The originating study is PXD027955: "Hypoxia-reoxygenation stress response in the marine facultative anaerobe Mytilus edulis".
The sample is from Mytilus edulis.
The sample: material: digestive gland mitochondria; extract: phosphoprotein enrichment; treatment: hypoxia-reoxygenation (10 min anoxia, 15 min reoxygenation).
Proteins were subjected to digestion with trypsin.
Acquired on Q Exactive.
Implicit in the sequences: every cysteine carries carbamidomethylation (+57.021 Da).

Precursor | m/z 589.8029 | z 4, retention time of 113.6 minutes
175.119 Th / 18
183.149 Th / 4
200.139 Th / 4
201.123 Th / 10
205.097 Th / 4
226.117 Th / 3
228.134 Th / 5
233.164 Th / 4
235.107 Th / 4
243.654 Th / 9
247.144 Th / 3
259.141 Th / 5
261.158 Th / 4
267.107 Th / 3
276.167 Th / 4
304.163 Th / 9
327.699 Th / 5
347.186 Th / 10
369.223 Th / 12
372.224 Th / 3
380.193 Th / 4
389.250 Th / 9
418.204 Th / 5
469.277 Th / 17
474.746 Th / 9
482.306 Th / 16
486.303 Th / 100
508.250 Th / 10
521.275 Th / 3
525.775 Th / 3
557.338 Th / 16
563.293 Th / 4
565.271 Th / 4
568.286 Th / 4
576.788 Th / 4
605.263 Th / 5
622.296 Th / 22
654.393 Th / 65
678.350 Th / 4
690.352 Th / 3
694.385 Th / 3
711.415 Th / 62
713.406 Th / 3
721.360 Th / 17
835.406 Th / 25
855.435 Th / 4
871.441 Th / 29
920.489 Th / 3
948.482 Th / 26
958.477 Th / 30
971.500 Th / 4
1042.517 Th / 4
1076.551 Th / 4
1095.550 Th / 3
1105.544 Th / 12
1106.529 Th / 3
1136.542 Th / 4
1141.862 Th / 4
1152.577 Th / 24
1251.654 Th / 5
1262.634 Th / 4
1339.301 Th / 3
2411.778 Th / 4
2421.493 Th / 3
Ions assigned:
ion	m/z
y1	175.119
y2	276.167
y3	389.250
y4	486.303
y4 2+	243.654
y5	557.338
y6	654.393
y6 2+	327.699
y7	711.415
y8	871.441
y9	958.477
y10	1105.544
b3	380.193
b4	508.250
b5	622.296
b6	721.360
b7	835.406
b7 2+	418.204
b8	948.482
b8 2+	474.746
b9	1095.550
b10	1152.577
b10 2+	576.788
b11	1251.654
y2-NH3	259.141
y3-NH3	372.224
y4-NH3	469.277
y7-NH3	694.385
b5-NH3	605.263
b10-NH3 2+	568.286
a8	920.489
int. NL-CO	200.139
int. FG	205.097
int. GPA	226.117
int. NL	228.134
int. LF-CO	233.164
int. FS	235.107
int. VF	247.144
int. LF	261.158
int. EH	267.107
int. FGV	304.163
Suggested sequence: LEHQNVNLFGVFSCGPAPLTR - 99%
Elemental formula: C105H162N30O30S
Calculated monoisotopic mass: 2355.1794 Da
Precursor mass error: +1.3 ppm
Cleavages seen: 18 of 20
Source protein: DUOX (MEDL_49121, A0A8S3TS27)
Precursor neutral mass: 2355.182 Da